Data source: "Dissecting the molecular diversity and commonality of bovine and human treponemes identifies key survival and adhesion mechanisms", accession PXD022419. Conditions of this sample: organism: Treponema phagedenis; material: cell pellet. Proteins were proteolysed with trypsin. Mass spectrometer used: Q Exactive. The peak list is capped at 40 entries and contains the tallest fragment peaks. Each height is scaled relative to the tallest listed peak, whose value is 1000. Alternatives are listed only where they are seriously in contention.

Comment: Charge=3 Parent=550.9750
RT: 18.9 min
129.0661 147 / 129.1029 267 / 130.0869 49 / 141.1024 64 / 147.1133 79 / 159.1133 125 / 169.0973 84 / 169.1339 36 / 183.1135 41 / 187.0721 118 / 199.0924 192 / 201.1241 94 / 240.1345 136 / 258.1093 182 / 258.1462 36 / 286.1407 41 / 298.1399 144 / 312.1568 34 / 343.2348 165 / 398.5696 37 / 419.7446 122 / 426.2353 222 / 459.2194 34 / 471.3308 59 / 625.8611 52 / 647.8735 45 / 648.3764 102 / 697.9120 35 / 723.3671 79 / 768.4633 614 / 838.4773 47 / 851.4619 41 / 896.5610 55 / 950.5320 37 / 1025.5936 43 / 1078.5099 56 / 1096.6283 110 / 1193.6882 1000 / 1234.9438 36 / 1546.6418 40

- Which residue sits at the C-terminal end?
  Lysine, K.

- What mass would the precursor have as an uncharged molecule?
  1649.903 Da [(m/z − 1.00728) × 3].

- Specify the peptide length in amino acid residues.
  16 residues in total.

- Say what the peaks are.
  147.11 y1 +K, 343.23 y3 +PV, 471.33 y4 +K, 768.46 y7 +PAE, 896.56 y8 +K, 1025.59 y9 +E, 1193.69 y11 +PA, 647.87 y12 2+ +T, 129.07 b2 +AG, 258.11 b3 +E, 129.10 y1-H2O, 130.09 y1-NH3, 141.10 internal-PA-CO, 169.10 internal-PA, 183.11 internal-VT-H2O, 187.07 internal-GE, 201.12 internal-VT, 240.13 internal-EK-H2O, 258.15 internal-EK, 286.14 internal-GEV, 298.14 internal-PAE, 426.24 internal-PAEK

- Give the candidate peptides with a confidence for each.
  1. AGEVTPAEKPAEKPVK: 0.99